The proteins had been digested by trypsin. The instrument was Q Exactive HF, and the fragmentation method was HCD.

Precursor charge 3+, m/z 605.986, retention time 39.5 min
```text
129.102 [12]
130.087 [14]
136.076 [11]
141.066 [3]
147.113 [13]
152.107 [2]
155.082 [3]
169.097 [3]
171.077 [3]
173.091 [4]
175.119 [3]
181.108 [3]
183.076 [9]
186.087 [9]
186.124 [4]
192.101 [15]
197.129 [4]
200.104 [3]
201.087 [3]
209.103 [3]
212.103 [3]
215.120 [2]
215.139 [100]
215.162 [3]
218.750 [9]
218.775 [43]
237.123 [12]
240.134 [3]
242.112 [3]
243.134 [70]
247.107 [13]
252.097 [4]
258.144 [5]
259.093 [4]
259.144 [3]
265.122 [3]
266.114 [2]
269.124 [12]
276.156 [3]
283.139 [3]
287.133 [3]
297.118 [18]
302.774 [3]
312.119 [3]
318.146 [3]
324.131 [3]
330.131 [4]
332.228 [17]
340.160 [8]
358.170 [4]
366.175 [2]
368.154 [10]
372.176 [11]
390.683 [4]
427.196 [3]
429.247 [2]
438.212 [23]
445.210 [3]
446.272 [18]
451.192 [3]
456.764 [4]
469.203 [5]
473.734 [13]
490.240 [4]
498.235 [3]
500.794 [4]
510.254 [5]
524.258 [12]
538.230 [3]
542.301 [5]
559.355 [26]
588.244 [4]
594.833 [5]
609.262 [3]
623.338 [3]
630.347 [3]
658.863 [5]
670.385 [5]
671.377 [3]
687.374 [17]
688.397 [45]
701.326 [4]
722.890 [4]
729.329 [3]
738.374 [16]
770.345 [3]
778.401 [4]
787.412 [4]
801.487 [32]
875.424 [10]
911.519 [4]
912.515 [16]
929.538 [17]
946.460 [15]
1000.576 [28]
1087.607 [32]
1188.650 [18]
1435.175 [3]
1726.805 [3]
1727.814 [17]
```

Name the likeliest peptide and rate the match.
* LEEAGGATSAQIELNK(cam)K, 90%

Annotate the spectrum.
{"129.102": "y1-H2O", "130.087": "y1-NH3", "147.113": "y1", "155.082": "internal AT-H2O", "173.091": "internal AT", "183.076": "internal EA-H2O", "186.087": "internal AGG", "200.104": "internal AQ", "201.087": "internal EA", "215.139": "a2", "243.134": "b2", "259.093": "internal EE", "269.124": "internal SAQ-H2O", "287.133": "internal SAQ", "312.119": "internal EEA-H2O", "330.131": "internal EEA", "332.228": "y2", "372.176": "b3", "429.247": "y3-NH3", "446.272": "y3", "456.764": "y7-NH3++", "500.794": "y8++", "559.355": "y4", "594.833": "y10++", "630.347": "y11++", "658.863": "y12++", "670.385": "y5-H2O", "671.377": "y5-NH3", "687.374": "y13++", "688.397": "y5", "722.890": "y14++", "778.401": "y15-H2O++", "787.412": "y15++", "801.487": "y6", "912.515": "y7-NH3", "929.538": "y7", "1000.576": "y8", "1087.607": "y9", "1188.650": "y10"}

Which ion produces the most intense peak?
The ion a2 accounts for m/z 215.139: the first 2 residues (LE), charge 1+, minus CO.

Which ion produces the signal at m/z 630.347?
That peak, m/z 630.347, is y11++: the last 11 residues (ATSAQIELNKK), charge 2+.